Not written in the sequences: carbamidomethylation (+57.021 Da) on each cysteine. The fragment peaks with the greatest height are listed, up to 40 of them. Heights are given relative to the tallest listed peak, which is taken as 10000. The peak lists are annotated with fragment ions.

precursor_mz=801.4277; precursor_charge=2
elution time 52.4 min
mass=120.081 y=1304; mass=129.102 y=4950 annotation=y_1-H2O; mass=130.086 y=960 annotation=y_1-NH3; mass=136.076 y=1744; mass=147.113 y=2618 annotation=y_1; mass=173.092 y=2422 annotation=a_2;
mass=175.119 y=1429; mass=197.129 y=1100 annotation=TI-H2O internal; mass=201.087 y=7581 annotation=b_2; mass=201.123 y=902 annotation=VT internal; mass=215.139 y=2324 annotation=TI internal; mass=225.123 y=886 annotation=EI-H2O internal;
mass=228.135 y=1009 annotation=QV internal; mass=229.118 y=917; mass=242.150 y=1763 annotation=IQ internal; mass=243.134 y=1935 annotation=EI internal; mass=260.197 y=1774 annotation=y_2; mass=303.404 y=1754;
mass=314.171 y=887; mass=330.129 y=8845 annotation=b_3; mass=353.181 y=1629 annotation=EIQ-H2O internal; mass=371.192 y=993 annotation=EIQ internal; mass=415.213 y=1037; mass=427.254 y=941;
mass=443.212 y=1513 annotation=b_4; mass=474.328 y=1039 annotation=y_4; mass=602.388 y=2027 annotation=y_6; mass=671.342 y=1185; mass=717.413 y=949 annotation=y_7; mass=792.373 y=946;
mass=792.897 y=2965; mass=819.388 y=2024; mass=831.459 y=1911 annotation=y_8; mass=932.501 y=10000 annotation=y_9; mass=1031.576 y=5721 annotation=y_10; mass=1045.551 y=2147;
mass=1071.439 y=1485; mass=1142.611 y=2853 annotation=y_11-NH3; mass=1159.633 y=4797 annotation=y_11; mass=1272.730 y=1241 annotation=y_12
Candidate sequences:
1) AEEIQVTNDGATILK 0.99
Molecular formula: C68H116N18O26
Mass error: +6.3 ppm
Backbone bonds with an ion: 11 of 14
From protein: T-complex protein 1 subunit beta (CCT2, A0A2B4SR13)
Taxon: Stylophora pistillata
Neutral mass: 1600.841 Da
Order not fixed by the main ion series: A1-E2, G10-A11, T12-I13

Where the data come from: In terms of species, the sample is from Stylophora pistillata. The study asks how two pocilloporid corals, Stylophora pistillata and Pocillopora damicornis, adjust their proteomes to ocean acidification. Colonies were kept for about two months in seawater at control (~480 ppm), moderate (~940 ppm) or high (~2800 ppm) pCO2, and whole-body tissue was analysed by label-free quantitative proteomics with three or more replicates per species and treatment. Tissue lysed in 5% SDS buffer with grinding and sonication, reduced (DTT), alkylated (IAA), ethanol-precipitated, digested with trypsin, C18 SPE desalted; label-free LC-MS/MS on Q Exactive HF (P. damicornis) and Orbitrap Fusion Lumos. Digestion of the proteins employed trypsin. The fragmentation method was HCD.